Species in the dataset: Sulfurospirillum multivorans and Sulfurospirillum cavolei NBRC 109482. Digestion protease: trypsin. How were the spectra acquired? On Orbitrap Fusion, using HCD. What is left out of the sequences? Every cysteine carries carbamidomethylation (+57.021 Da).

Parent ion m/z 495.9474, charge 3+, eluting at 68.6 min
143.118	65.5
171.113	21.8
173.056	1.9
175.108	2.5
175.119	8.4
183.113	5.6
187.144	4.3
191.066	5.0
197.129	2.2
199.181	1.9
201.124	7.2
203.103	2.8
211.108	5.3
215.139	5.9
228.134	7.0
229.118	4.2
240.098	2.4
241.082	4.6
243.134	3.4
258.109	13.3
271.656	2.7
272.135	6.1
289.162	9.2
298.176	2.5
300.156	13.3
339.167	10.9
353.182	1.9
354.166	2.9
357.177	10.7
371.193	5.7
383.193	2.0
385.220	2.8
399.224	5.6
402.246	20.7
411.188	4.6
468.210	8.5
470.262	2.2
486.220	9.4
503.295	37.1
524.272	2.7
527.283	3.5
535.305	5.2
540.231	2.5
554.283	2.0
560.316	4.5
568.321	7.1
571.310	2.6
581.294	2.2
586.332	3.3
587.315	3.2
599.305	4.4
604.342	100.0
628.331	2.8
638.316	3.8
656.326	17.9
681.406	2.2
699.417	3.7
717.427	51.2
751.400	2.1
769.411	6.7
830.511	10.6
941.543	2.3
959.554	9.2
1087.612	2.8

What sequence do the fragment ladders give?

The precursor sits at m/z 495.9474 with charge 3+, so the neutral mass is 1484.820 Da.

The y series goes from the C-terminus, and its starting value is water plus a proton (19.018):
y1 175.119: +156.101 = R
y2 289.162: +114.043 = N
y3 402.246: +113.084 = L/I
y4 503.295: +101.049 = T
y5 604.342: +101.047 = T
y6 717.427: +113.085 = L/I
y7 830.511: +113.084 = L/I
y8 959.554: +129.043 = E
y9 1087.612: +128.058 = Q
Beyond the last y ion, up to the whole peptide (MH+): 398.22 = an open gap

b ladder as read from the N-terminus, with a proton (1.007) as the base:
b2 171.113: +170.106 = tentatively A + V, or G + L/I, order unknown
b3 300.156: +129.043 = E
b4 399.224: +99.068 = V
b5 527.283: +128.059 = Q
b6 656.326: +129.043 = E
b7 769.411: +113.085 = L/I

Reading, N- to C-terminus: {170.106}EVQELLTTLNR (unresolved stretches are given as masses). Mass does not tell L from I, so L stands for either.

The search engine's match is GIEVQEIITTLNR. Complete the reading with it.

170.106 Da is GI, whose residues add up to 170.106.
The whole peptide comes to 1484.820 Da, against 1484.820 measured.

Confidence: 99%
Peak identities: y5 = 604.342 | a2 = 143.118 | y6 = 717.427 | y4 = 503.295 | b2 = 171.113 | y3 = 402.246 | b6 = 656.326 | b3 = 300.156 | QE internal = 258.109 | EVQ-H2O internal = 339.167 | EVQ internal = 357.177 | y7 = 830.511 | EVQE internal = 486.220 | y2 = 289.162 | y8 = 959.554 | y1 = 175.119 | EV-CO internal = 201.124 | VQ internal = 228.134 | b7 = 769.411 | y2-NH3 = 272.135 | IT internal = 215.139 | QEI internal = 371.193 | b4 = 399.224 | EV-H2O internal = 211.108 | y9-H2O^2 = 535.305 | IT-CO internal = 187.144 | EV internal = 229.118 | b6-H2O = 638.316 | y6-H2O = 699.417 | b5 = 527.283 | IE internal = 243.134 | y5-H2O = 586.332 | y5-NH3 = 587.315 | y3-NH3 = 385.220 | y9 = 1087.612 | TT internal = 203.103 | a6 = 628.331 | TT-CO internal = 175.108 | QE-H2O internal = 240.098 | y8-H2O = 941.543 | IEVQ internal = 470.262 | IT-H2O internal = 197.129 | b7-H2O = 751.400 | QEI-H2O internal = 353.182